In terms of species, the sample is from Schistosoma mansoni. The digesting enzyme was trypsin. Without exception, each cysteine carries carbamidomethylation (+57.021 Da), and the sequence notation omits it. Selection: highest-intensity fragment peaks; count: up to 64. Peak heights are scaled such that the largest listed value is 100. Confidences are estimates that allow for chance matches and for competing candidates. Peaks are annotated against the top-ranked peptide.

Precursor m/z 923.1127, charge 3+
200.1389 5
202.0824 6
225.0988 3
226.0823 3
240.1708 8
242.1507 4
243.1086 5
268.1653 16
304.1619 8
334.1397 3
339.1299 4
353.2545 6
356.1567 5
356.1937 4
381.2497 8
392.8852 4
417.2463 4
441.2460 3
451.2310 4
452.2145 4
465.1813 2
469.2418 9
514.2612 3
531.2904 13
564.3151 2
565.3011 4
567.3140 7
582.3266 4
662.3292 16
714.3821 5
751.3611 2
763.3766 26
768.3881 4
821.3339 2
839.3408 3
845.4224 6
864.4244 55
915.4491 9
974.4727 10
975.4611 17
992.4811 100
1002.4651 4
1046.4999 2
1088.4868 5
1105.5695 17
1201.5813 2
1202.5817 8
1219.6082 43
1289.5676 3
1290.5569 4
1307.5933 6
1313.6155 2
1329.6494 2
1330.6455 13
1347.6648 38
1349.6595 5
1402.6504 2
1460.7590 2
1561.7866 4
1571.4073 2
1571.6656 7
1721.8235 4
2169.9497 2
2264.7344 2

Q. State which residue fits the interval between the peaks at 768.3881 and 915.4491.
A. The gap amounts to 147.0610; the matching residue is phenylalanine (F) at residue mass 147.0684.

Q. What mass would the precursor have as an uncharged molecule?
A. In daltons, 2766.316, from (m/z − 1.00728) × 3.

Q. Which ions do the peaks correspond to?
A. 304.1619 = y(2) +ER, 417.2463 = y(3) +I, 531.2904 = y(4) +N, 662.3292 = y(5) +M, 763.3766 = y(6) +T, 864.4244 = y(7) +T, 992.4811 = y(8) +Q, 1105.5695 = y(9) +I, 1219.6082 = y(10) +N, 1347.6648 = y(11) +Q, 1460.7590 = y(12) +I, 1561.7866 = y(13) +T, 1721.8235 = y(14) +C, 202.0824 = b(2) +NS, 356.1567 = b(4) +PG, 469.2418 = b(5) +I, 582.3266 = b(6) +I, 768.3881 = b(8) +GE, 915.4491 = b(9) +F, 1046.4999 = b(10) +M, 1307.5933 = b(12) +CT, 514.2612 = y(4)-NH3, 974.4727 = y(8)-H2O, 975.4611 = y(8)-NH3, 1202.5817 = y(10)-NH3, 1329.6494 = y(11)-H2O, 1330.6455 = y(11)-NH3, 339.1299 = b(4)-NH3, 451.2310 = b(5)-H2O, 452.2145 = b(5)-NH3, 564.3151 = b(6)-H2O, 565.3011 = b(6)-NH3, 751.3611 = b(8)-NH3, 1289.5676 = b(12)-H2O, 1290.5569 = b(12)-NH3, 1402.6504 = b(13)-H2O, 441.2460 = a(5), 242.1507 = int. IQ, 243.1086 = int. QN, 268.1653 = int. PGI, 334.1397 = int. GEF, 356.1937 = int. IQN, 381.2497 = int. PGII, 465.1813 = int. GEFM, 567.3140 = int. PGIIGE

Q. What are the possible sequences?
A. NSPGIIGEFMCTIQNIQTTMNIER 99%